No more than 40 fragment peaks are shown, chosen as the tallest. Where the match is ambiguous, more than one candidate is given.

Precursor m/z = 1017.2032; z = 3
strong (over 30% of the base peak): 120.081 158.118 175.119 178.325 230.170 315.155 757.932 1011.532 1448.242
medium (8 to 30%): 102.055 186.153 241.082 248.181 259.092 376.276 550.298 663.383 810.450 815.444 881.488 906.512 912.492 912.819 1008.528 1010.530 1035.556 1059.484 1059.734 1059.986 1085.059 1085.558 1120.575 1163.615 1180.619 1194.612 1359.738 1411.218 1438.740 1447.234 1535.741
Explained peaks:
| m/z | ion |
|---|---|
| 175.119 | y1 |
| 550.298 | y4 |
| 663.383 | y5 |
| 810.450 | y6 |
| 881.488 | y7 |
| 1010.530 | y8 |
| 757.932 | y10 2+ |
| 815.444 | y11 2+ |
| 906.512 | b5 |
| 1035.556 | b6 |
| 1163.615 | b7 |
| 1535.741 | b10 |
| 1085.059 | b13 2+ |
| 1120.575 | b14 2+ |
| 1011.532 | p-NH3 3+ |
| 102.055 | immonium E |
| 120.081 | immonium F |
| 230.170 | cleaved tag |
| 1085.558 | b13 2+ iso1 |
Assignment: (tmt)-IEFSK(lac)EQQEDFK(tmt)EAFLLFDR (confidence 70%)
Observed mass: 3048.588 Da

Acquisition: The biological material was derived from Mus musculus. Sample details: strain: C57BL/6J; material: quadriceps muscle; extract: TiO2 phosphopeptide enrichment (acetyl-lysine flow-through); sex: male; mixed groups: young, aged, aged + Corylin, pooled reference. Proteolysis: trypsin. The peptides were measured on Orbitrap Fusion Lumos.